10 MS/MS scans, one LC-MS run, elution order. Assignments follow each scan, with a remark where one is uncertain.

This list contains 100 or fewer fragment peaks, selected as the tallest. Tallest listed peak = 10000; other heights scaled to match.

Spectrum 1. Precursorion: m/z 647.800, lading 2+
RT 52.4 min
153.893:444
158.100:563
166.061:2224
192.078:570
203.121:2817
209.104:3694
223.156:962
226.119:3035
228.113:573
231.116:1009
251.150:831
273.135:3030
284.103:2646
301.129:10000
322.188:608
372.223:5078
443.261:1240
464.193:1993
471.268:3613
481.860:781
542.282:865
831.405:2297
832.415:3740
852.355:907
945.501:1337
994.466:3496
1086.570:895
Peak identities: 372.22 is y3, 443.26 is y4, 831.41 is y7, 994.47 is y8, 301.13 is b2, 464.19 is b3, 273.14 is a2, 226.12 is int. PQ
Candidate: YHYLC(cam)DAPQK
Assignment confidence: 90%
Molecular formula: C58H83N15O17S | Backbone bonds with an ion: 4 of 9 | Protein match: DNA topoisomerase 1 (topA, Q9HZJ5) | Residues: 813-822 | Organism: Pseudomonas aeruginosa | Order not shown by the fragments: Y1-H2, L4-D6, P8-K10

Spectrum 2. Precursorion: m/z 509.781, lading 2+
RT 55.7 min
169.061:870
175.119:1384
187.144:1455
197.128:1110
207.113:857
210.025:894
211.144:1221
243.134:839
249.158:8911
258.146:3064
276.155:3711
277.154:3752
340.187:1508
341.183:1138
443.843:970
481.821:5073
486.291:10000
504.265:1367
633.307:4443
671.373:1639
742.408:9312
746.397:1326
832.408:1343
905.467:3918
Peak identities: 276.16 is y2, 486.29 is y4, 671.37 is y6, 742.41 is y7, 905.47 is y8, 277.15 is b2, 258.15 is y2-H2O, 249.16 is a2, 211.14 is int. PL, 243.13 is int. LE, 340.19 is int. PLE
Candidate: IYAGQPLEK
Assignment confidence: 99%
Molecular formula: C47H75N11O14 | Backbone bonds with an ion: 5 of 8 | Protein match: Na(+)/H(+) antiporter NhaP (nhaP, G3XD29) | Residues: 411-419 | Organism: Pseudomonas aeruginosa | Order not shown by the fragments: G4-Q5, P6-L7, E8-K9

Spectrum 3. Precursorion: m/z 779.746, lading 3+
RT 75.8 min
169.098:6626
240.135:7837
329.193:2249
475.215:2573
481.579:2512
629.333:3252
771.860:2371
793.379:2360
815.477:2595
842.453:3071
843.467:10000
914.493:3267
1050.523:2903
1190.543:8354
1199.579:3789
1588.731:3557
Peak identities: 329.19 is y3, 629.33 is y6, 842.45 is y8, 1199.58 is y11, 843.47 is b9, 815.48 is a9
Candidate: TRLTTAAGAPVVDNQNVQTAGPR
Assignment confidence: 60%

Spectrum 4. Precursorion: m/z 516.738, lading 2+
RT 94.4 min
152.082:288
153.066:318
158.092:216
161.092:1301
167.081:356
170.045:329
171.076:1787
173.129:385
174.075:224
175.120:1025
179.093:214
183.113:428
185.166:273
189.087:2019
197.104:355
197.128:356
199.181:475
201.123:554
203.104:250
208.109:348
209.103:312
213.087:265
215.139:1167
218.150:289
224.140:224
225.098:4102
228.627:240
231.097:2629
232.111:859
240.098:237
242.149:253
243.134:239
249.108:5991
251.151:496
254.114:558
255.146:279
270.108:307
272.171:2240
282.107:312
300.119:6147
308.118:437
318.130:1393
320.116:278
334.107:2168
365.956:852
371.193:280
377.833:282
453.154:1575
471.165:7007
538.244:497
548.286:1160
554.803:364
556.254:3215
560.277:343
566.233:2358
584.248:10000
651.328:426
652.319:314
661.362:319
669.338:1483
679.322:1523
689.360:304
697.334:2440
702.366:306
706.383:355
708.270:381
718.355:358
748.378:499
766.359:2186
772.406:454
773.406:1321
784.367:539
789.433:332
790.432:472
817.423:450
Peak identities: 249.11 is y2, 225.10 is b2, 471.17 is b4, 584.25 is b5, 697.33 is b6, 784.37 is b7, 231.10 is y2-H2O, 318.13 is y3-H2O, 453.15 is b4-H2O, 566.23 is b5-H2O, 679.32 is b6-H2O, 766.36 is b7-H2O, 197.10 is a2, 556.25 is a5, 669.34 is a6, 161.09 is int. ST-CO, 171.08 is int. ST-H2O, 173.13 is int. LS-CO, 183.11 is int. LS-H2O, 189.09 is int. ST, 201.12 is int. LS, 334.11 is int. SMD
Candidate: HSMDLLSTE
Assignment confidence: 99%
Molecular formula: C42H69N11O17S | Backbone bonds with an ion: 5 of 8 | Protein match: Cell shape-determining protein MreB (mreB, Q9HVU0) | Residues: 337-345 | Organism: Pseudomonas aeruginosa | Order not shown by the fragments: H1-S2, M3-D4, T8-E9

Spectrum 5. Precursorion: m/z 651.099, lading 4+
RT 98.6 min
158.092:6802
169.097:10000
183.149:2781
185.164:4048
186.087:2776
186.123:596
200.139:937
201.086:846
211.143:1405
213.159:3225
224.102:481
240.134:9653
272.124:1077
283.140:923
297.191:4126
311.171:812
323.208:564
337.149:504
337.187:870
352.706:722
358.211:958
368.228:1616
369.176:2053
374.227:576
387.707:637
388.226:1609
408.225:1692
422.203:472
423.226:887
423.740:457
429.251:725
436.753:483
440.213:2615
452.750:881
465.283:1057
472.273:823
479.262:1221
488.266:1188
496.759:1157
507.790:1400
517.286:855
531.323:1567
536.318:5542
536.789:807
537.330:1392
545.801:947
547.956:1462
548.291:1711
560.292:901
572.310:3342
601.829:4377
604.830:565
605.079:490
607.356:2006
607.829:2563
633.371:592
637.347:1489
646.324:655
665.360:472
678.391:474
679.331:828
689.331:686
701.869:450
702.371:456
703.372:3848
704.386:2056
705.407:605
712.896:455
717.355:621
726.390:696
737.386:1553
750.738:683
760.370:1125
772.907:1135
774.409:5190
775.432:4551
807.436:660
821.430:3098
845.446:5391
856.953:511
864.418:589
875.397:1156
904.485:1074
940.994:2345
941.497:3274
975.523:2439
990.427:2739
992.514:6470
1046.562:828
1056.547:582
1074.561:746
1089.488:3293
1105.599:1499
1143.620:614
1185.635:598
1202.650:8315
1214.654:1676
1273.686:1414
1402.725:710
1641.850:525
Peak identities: 531.32 is y4, 703.37 is y6, 774.41 is y7, 387.71 is y7++, 845.45 is y8, 423.23 is y8++, 992.51 is y9, 496.76 is y9++, 1105.60 is y10, 1202.65 is y11, 601.83 is y11++, 1273.69 is y12, 637.35 is y12++, 1402.73 is y13, 701.87 is y13++, 737.39 is y14++, 772.91 is y15++, 1641.85 is y16, 821.43 is y16++, 547.96 is y16+++, 856.95 is y17++, 940.99 is y19++, 726.39 is y22+++, 604.83 is y25++++, 186.09 is b2, 283.14 is b3, 337.15 is b4-NH3, 941.50 is b21-NH3++, 158.09 is a2, 240.13 is int. APA, 272.12 is int. AAE, 297.19 is int. PAK, 311.17 is int. APAA, 337.19 is int. PAAP, 358.21 is int. PIF, 368.23 is int. APAK, 369.18 is int. PAAE, 408.23 is int. PAAPA, 429.25 is int. APIF, 440.21 is int. PAAEA, 465.28 is int. PAKPA, 479.26 is int. PAAPAA, 536.32 is int. PAAPAK, 548.29 is y16+++ iso1, 605.08 is y25++++ iso1, 702.37 is y13++ iso1
Candidate: NAPAAPAKPAAPAAEAPIFAAGDRVEK
Assignment confidence: 99%
Molecular formula: C116H185N33O35 | Backbone bonds with an ion: 17 of 26 | Protein match: Dihydrolipoyllysine-residue succinyltransferase component of 2-oxoglutarate dehydrogenase complex (sucB, Q9I3D2) | Residues: 154-180 | Organism: Pseudomonas aeruginosa | Order not shown by the fragments: N1-A2, P6-K8, P9-A10, G22-D23, R24-K27

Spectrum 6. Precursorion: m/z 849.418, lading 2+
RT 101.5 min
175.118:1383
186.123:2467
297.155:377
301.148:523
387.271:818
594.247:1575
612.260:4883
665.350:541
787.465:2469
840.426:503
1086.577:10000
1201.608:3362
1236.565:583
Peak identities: 175.12 is y1, 387.27 is y3, 787.47 is y7, 1086.58 is y10, 1201.61 is y11, 665.35 is y12++, 612.26 is b6, 594.25 is b6-H2O, 186.12 is int. GK, 301.15 is int. GKD
Candidate: (pyro)-QAEGKDPSDATLDVIR
Assignment confidence: 90%
Molecular formula: C71H116N20O28 | Backbone bonds with an ion: 6 of 15 | Protein match: Aminoglycoside phosphotransferase domain-containing protein (PA4701, Q9HV96) | Residues: 463-478 | Organism: Pseudomonas aeruginosa | Order not shown by the fragments: Q1-G4, P7-D9, A10-D13, V14-I15

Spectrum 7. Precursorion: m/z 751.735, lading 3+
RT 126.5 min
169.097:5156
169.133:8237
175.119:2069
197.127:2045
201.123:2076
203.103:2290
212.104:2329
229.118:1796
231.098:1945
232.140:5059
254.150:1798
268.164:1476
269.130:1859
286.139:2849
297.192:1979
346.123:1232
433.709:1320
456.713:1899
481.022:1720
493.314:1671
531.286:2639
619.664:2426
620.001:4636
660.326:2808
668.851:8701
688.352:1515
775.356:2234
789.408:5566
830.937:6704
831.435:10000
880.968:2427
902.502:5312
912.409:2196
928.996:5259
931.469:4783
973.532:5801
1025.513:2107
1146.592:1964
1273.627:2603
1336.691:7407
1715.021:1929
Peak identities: 175.12 is y1, 531.29 is y5, 660.33 is y6, 775.36 is y7, 912.41 is y8, 456.71 is y8++, 1025.51 is y9, 1336.69 is y12, 668.85 is y12++, 830.94 is y16++, 929.00 is y18++, 229.12 is b2, 201.12 is a2, 212.10 is int. GGP, 254.15 is int. PVG, 268.16 is int. VPA, 831.44 is y16++ iso1
Candidate: EVPAPVGGPLPLTLHDEPSATR
Assignment confidence: 90%
Molecular formula: C100H161N27O32 | Backbone bonds with an ion: 10 of 21 | Protein match: Thiosulfate sulfurtransferase (rhdA, Q9HUK9) | Residues: 130-151 | Organism: Pseudomonas aeruginosa | Order not shown by the fragments: E1-V2, P3-A4, P5-V6, G7-L10, P11-T13, P18-T21

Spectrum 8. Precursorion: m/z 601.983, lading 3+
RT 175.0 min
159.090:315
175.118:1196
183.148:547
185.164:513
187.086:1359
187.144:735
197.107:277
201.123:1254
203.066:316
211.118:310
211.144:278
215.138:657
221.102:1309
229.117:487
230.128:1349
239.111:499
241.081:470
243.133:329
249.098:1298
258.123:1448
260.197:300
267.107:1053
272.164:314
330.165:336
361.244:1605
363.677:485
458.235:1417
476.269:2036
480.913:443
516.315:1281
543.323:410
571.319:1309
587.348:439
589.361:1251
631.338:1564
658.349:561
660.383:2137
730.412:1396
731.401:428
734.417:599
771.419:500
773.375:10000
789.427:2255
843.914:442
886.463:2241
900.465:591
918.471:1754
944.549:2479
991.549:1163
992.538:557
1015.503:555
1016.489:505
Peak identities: 260.20 is y2, 361.24 is y3, 476.27 is y4, 589.36 is y5, 660.38 is y6, 789.43 is y7, 918.47 is y8, 458.24 is b4, 571.32 is b5, 658.35 is b6, 773.38 is b7, 886.46 is b8, 1015.50 is b9, 230.13 is y4-NH3++, 771.42 is y7-H2O, 900.47 is y8-H2O, 211.12 is b2-NH3, 543.32 is a5, 187.14 is int. TI-CO, 201.12 is int. IS, 203.07 is int. SD, 215.14 is int. TI, 229.12 is int. DL, 243.13 is int. LE, 330.17 is int. LDT
Candidate: ARETISDLEEALDTLK
Assignment confidence: 99%
Molecular formula: C76H130N20O30 | Backbone bonds with an ion: 11 of 15 | Protein match: Transcriptional regulatory protein AlgP (algP, P15276) | Residues: 77-92 | Organism: Pseudomonas aeruginosa | Order not shown by the fragments: A1-T4, L15-K16

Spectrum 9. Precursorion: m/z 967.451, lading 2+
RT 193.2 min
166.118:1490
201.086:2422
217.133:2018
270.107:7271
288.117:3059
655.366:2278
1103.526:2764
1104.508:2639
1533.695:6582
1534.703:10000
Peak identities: 655.37 is y5, 1103.53 is y9, 1533.70 is y13, 201.09 is b2, 288.12 is b3, 270.11 is b3-H2O, 1534.70 is y13 iso1
Candidate: AESLPFADGEFDFVFSR
Assignment confidence: 90%
Molecular formula: C90H124N20O28 | Backbone bonds with an ion: 5 of 16 | Protein match: Methyltransferase type 11 domain-containing protein (PA3119, G3XCZ7) | Residues: 33-49 | Organism: Pseudomonas aeruginosa | Order not shown by the fragments: A1-E2, P5-D8, G9-D12, F13-R17

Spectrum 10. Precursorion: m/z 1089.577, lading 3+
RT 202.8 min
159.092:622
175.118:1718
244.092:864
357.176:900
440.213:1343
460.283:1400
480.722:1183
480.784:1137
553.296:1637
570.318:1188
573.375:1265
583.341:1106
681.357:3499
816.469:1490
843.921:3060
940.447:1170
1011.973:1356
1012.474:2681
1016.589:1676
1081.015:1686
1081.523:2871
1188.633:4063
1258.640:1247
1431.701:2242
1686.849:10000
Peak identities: 175.12 is y1, 460.28 is y4, 573.38 is y5, 816.47 is y7, 1016.59 is y9, 1188.63 is y11, 1431.70 is y13, 1686.85 is y16, 843.92 is y16++, 244.09 is int. DQ, 357.18 is int. DQL, 440.21 is int. PVDQ, 553.30 is int. PVDQL, 681.36 is int. PVDQLQ, 159.09 is immonium W
Candidate: IWTLVSSLPVDQLQPSANEGDLSGWLTLAR
Assignment confidence: 90%
Molecular formula: C147H232N38O46 | Backbone bonds with an ion: 8 of 29 | Protein match: Penicillin-binding protein activator (PA4423, Q9HVZ2) | Residues: 174-203 | Organism: Pseudomonas aeruginosa | Order not shown by the fragments: I1-Q14, P15-A17, N18-E19, G20-D21, L22-S23, G24-W25, T27-A29

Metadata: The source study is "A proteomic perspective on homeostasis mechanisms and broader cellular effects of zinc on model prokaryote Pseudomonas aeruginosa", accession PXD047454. Organism(s): Pseudomonas aeruginosa PAO1. Sample details: material: cells; medium: M9 minimal medium; time: 16 h (mid-log phase). Digestion of the proteins employed trypsin. For these measurements the instrument was Q Exactive.